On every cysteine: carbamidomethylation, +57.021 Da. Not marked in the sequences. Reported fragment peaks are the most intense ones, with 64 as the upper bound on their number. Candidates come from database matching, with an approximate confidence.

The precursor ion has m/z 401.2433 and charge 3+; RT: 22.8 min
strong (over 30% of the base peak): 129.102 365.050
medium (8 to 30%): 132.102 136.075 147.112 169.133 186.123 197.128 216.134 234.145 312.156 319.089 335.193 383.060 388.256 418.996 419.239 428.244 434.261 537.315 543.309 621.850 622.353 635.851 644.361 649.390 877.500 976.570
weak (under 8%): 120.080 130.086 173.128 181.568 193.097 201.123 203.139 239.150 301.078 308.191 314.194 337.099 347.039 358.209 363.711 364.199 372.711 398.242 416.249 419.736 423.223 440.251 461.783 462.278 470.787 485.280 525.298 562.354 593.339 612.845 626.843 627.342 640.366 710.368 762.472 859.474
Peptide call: KPVDLSKVTSK
How sure: 99%
Lower-ranked matches: n/a
Formula: C53H96N14O17
Precursor error: +0.2 ppm
Matched intensity: 39%
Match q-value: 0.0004
Organism: Homo sapiens
Cleavage: one end was not made by the enzyme
Stretches of unproven order: none
Fragment ions: y1 (147.112), y2 (234.145), y3 (335.193), y4 (434.261), y5 (562.354), y6 (649.390), y7 (762.472), y8 (877.500), y9 (976.570), y10(2+) (537.315), b4 (440.251), b6 (640.366), y1-H2O (129.102), y1-NH3 (130.086), y2-H2O (216.134), y4-H2O (416.249), b4-NH3 (423.223), b6-H2O (622.353), internal PVD (312.156)

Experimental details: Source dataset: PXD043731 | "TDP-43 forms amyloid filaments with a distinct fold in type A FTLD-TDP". The material is from Homo sapiens. The digesting enzyme was chymotrypsin. Setup: Orbitrap Eclipse, HCD.